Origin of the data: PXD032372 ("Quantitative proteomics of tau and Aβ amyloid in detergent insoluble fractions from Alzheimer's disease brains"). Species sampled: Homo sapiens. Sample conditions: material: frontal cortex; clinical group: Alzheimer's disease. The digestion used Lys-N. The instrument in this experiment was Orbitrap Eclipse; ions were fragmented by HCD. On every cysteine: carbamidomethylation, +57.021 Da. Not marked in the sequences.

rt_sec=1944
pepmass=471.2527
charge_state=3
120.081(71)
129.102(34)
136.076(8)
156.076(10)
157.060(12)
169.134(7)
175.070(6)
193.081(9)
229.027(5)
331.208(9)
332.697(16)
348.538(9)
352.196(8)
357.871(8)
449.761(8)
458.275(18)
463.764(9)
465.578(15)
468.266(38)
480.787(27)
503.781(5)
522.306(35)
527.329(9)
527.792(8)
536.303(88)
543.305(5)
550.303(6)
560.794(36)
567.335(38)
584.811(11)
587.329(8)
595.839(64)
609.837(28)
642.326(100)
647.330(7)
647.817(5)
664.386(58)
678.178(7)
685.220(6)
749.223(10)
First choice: KYNSRAAALFRD [good]
PTMs: none; Chemical formula: C62H98N20O18; Precursor error: -0.4 ppm; Intensity explained: 28%; Bond coverage: 4 of 11; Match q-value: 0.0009; From protein: ADP-ribosylation factor GTPase-activating protein 1 (ARFGAP1, Q8N6T3); Residues: 102-113; Protein's organism: Homo sapiens; Measured neutral mass: 1410.736 Da; Residues whose order the peaks leave open: S4-A8, L9-D12
Ions assigned:
- y11²⁺, 642.33
- immonium F, 120.08
- y10²⁺, 560.79
- prec-NH3³⁺, 465.58
- immonium Y, 136.08
- y4, 550.30
- y9²⁺, 503.78